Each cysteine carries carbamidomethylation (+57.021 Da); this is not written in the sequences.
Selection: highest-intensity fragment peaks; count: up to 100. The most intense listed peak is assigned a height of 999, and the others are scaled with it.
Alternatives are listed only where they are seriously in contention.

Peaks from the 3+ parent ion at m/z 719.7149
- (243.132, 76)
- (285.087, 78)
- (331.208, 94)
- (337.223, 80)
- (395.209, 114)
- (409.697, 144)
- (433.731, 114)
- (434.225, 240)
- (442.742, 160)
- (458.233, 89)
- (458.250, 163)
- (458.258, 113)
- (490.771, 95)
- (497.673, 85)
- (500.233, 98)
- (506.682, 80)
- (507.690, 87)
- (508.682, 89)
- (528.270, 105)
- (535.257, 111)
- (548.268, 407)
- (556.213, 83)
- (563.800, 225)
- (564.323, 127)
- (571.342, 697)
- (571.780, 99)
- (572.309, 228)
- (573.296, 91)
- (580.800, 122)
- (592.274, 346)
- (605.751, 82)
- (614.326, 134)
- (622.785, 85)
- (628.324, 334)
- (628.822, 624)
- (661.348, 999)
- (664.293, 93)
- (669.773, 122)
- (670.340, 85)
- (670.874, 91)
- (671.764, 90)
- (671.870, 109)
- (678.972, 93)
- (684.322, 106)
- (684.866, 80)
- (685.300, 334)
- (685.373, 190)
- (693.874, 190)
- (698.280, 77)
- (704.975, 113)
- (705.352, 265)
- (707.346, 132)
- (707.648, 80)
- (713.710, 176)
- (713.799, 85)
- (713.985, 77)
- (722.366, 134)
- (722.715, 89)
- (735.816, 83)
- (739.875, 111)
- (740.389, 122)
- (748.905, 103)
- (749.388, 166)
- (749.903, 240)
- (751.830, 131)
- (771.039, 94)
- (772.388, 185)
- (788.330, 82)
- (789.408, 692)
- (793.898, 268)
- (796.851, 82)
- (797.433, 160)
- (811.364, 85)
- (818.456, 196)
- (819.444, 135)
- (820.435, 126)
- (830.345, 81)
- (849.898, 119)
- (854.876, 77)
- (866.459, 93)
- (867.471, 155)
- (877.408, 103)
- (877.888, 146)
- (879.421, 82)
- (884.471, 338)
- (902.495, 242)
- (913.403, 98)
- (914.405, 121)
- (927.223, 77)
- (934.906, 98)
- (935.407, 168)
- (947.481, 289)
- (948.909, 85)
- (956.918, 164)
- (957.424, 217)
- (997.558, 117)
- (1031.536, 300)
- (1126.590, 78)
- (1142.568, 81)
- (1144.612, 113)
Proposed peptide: SKIELPESIEELQLNSAEK (confident, 99%)
PTMs: none
Formula: C93H157N23O35
Calculated monoisotopic mass: 2156.1212 Da
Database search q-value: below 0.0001
Protein: Histidine--tRNA ligase (hisS, A0AAC9D0Y0)
Precursor neutral mass: 2156.123 Da
Annotation: 243.132 (internal IE), 395.209 (y7++), 433.731 (b8-H2O++), 434.225 (y4), 442.742 (b8++), 458.258 (b4), 490.771 (b9-NH3++), 500.233 (internal EELQ), 548.268 (y5), 563.800 (b10++), 571.342 (b5), 571.780 (y10-H2O++), 580.800 (y10++), 628.324 (b11++), 628.822 (y11-NH3++), 661.348 (y6), 684.866 (b12++), 685.300 (internal PESIEE), 713.710 (p-H2O+++), 740.389 (b13-NH3++), 748.905 (b13++), 772.388 (y7-NH3), 789.408 (y7), 793.898 (y14++), 797.433 (b7), 866.459 (b8-H2O), 884.471 (b8), 902.495 (y8), 997.558 (b9), 1031.536 (y9), 1126.590 (b10), 1142.568 (y10-H2O)

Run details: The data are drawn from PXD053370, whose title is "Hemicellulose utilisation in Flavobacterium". The specimen is from Flavobacterium sp. F52. Experimental condition: strain: DSM2064 (UW101); material: whole cells; medium: minimal A medium with xyloglucan. Digestion of the proteins employed trypsin. Recorded on Orbitrap Fusion.